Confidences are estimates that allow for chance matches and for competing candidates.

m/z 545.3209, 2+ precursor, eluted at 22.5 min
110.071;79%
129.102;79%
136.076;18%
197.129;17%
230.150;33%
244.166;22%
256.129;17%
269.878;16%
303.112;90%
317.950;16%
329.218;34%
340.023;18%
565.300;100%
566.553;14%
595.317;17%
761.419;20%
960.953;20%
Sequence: TKVPVPGYTK
Estimated probability: 0.75
Alternatives: anything else, 0.25
Precursor neutral mass: 1088.627 Da
Explained peaks:
110.071;79% <n/a>
129.102;79% <y1-H2O>
136.076;18% <imm(Y)>
197.129;17% <n/a>
230.150;33% <b2>
244.166;22% <n/a>
256.129;17% <n/a>
269.878;16% <n/a>
303.112;90% <n/a>
317.950;16% <n/a>
329.218;34% <b3>
340.023;18% <n/a>
565.300;100% <y5>
566.553;14% <n/a>
595.317;17% <n/a>
761.419;20% <y7>
960.953;20% <n/a>

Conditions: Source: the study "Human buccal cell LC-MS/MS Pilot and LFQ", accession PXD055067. The biological material was derived from Homo sapiens. TRIzol protein extraction from buccal cells, buffer exchange to ammonium bicarbonate, ethyl acetate detergent removal, Lys-C/trypsin digestion; nanoLC C18 EasySpray 2 h gradient, Q Exactive HF-X top20 DDA, label-free quantification. Sample details: material: buccal epithelial cells; clinical group: healthy control. Proteins were digested with trypsin. For these measurements the instrument was Q Exactive HF-X and fragmentation was done by HCD.